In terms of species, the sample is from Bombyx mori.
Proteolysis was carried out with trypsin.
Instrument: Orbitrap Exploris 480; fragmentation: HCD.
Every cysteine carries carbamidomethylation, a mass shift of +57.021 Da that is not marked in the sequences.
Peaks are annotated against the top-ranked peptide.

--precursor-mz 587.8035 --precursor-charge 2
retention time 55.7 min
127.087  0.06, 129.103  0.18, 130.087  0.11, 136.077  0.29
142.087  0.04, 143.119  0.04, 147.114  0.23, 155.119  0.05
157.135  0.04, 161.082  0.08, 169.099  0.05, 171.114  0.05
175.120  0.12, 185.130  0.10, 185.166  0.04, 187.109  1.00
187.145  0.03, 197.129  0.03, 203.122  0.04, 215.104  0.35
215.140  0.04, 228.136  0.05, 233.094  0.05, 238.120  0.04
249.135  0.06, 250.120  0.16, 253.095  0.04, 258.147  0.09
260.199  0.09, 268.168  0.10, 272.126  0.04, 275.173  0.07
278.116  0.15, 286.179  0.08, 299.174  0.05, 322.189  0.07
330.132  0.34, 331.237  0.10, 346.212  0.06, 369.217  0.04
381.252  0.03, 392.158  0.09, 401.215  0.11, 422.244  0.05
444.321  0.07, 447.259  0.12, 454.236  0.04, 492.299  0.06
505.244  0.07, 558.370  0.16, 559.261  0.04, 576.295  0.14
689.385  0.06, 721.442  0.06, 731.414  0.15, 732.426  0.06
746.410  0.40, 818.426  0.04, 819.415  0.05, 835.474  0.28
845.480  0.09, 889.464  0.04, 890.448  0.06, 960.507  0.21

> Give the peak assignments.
[(147.114, "y(1) +K"), (275.173, "y(2) +Q"), (346.212, "y(3) +A"), (447.259, "y(4) +T"), (689.385, "y(6) +LE"), (746.410, "y(7) +G"), (845.480, "y(8) +V"), (960.507, "y(9) +D"), (215.104, "b(2) +DV"), (330.132, "b(3) +D"), (129.103, "y(1)-H2O"), (130.087, "y(1)-NH3"), (258.147, "y(2)-NH3"), (187.109, "a(2)"), (143.119, "internal-GL-CO"), (171.114, "internal-GL"), (272.126, "internal-DVG")]

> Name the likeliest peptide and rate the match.
DVDVGLETAQK
Conf.: 0.99
Runners-up: -

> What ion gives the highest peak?
m/z 187.109 is assigned as a(2), that is, the first 2 residues (DV), charge 1+, minus CO.

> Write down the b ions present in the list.
b2 and b3.

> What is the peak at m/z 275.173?
m/z 275.173: y(2), the last 2 residues (QK), charge 1+.

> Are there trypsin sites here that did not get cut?
None were missed.